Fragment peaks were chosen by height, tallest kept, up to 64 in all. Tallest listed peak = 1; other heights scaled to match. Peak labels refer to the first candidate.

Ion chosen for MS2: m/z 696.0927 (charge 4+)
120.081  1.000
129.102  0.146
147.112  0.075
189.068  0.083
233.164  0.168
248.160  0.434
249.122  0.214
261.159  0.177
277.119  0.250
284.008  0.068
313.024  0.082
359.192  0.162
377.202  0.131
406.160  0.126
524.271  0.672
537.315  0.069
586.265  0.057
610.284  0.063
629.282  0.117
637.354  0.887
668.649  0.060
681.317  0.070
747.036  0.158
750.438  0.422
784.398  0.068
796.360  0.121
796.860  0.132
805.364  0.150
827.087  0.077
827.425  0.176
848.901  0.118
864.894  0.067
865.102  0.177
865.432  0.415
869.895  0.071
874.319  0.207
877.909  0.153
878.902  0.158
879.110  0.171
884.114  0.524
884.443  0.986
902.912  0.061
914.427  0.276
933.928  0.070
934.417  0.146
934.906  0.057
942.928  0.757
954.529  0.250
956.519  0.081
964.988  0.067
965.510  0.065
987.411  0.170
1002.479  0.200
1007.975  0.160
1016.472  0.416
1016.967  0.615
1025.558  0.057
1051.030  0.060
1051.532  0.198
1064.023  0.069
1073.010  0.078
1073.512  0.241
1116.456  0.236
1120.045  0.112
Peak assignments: imm. F 120.081; y1-H2O 129.102; y1 147.112; b2 189.068; int. FL-CO 233.164; y2 248.160; int. TF 249.122; int. FL 261.159; int. FE 277.119; y3-H2O 359.192; y3 377.202; y4 524.271; b16^3 586.265; b12-NH3^2 629.282; y5 637.354; b7 681.317; y6 750.438; y20^3 784.398; b15-H2O^2 796.360; b15-NH3^2 796.860; b15^2 805.364; y22^3 827.087; y22^3 iso1 827.425; y23^3 865.102; y23^3 iso1 865.432; b16-H2O^2 869.895; b16^2 878.902; y24^3 884.114; y24^3 iso1 884.443; b17^2 914.427; b18-H2O^2 933.928; b18-NH3^2 934.417; b18^2 942.928; y8 954.529; y16^2 964.988; b19^2 1016.472; b19^2 iso1 1016.967; y9 1025.558; y18^2 1051.030; b20^2 1073.010
Sequences that fit:
1) MGNGALHGDHQRFSTFAGFLLFETK, 99%
Elemental formula: C126H185N35O35S; Theoretical neutral mass: 2780.3493 Da; Precursor mass error: -2.7 ppm; Bonds covered: 16 of 24; Organism: Homo sapiens; Observed mass: 2780.342 Da; Order not fixed by the main ion series: G4-A5, L6-H7, G8-D9, H10-T15

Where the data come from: Organism: Homo sapiens. Enzyme: trypsin. Spectra were acquired by HCD fragmentation.